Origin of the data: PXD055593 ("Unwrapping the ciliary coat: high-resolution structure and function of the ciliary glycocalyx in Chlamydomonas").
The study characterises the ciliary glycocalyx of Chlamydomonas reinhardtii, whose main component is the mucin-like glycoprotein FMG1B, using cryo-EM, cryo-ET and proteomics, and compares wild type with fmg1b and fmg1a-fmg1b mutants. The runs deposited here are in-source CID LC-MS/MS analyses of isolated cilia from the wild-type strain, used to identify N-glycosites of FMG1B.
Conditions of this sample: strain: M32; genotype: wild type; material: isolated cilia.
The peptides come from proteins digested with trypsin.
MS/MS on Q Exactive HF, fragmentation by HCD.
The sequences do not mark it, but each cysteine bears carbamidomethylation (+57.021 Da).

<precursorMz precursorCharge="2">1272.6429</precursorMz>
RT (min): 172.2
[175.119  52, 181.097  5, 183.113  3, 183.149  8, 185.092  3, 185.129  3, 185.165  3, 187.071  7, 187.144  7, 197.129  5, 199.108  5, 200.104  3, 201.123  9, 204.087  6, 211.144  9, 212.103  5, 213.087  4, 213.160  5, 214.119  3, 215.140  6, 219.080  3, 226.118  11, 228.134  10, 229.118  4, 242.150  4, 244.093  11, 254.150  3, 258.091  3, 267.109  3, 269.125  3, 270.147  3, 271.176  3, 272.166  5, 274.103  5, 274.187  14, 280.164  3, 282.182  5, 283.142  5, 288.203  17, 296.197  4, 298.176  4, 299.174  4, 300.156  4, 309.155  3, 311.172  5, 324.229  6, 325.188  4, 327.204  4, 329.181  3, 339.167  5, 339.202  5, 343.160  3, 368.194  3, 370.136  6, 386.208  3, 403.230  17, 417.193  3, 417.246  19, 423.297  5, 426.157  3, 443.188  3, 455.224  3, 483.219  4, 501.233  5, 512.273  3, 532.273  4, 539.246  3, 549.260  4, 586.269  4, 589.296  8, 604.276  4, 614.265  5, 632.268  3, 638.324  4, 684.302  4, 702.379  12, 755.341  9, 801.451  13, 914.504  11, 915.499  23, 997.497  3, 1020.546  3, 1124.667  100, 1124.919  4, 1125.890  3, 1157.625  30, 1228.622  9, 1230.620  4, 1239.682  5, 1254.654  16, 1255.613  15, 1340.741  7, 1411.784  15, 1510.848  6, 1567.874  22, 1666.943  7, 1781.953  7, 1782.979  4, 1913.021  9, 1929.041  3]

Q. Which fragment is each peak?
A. y1 +R 175.119, y2 +L 288.203, y3 +E 417.246, y4 +D 532.273, y5 +G 589.296, y6 +L 702.379, y7 +V 801.451, y10 +PLI 1124.667, y11 +D 1239.682, y12 +T 1340.741, y13 +A 1411.784, y14 +V 1510.848, y15 +G 1567.874, y16 +V 1666.943, y17 +D 1781.953, y18 +M 1913.021, b2 +MS 219.080, b7 632.268, y2-NH3 271.176, b3-H2O 258.091, b7-H2O 614.265, a7 604.276, internal PL-CO 183.149, internal DP-CO 185.092, internal IV-CO 185.165, internal GE 187.071, internal PL 211.144, internal DP 213.087, internal IV 213.160, internal GGI 228.134, internal GEG 244.093, internal SGE 274.103, internal PLI 324.229, internal VGVA 327.204, internal GVAT 329.181, internal PLIV 423.297

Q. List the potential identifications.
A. MSGEGGIMDVGVATDPLIVLGDELR (0.99)

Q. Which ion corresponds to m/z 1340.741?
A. m/z: 1340.741 | Ion: y12 | Description: the last 12 residues (TDPLIVLGDELR), charge 1+

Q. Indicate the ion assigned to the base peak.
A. m/z 1124.667 corresponds to y10, i.e. the last 10 residues (PLIVLGDELR), charge 1+.

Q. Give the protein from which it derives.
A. Cytoplasmic dynein 2 heavy chain 1 (DHC1B, Q9SMH5), residues 2272 to 2296; it is shared, with other genes numbering 1.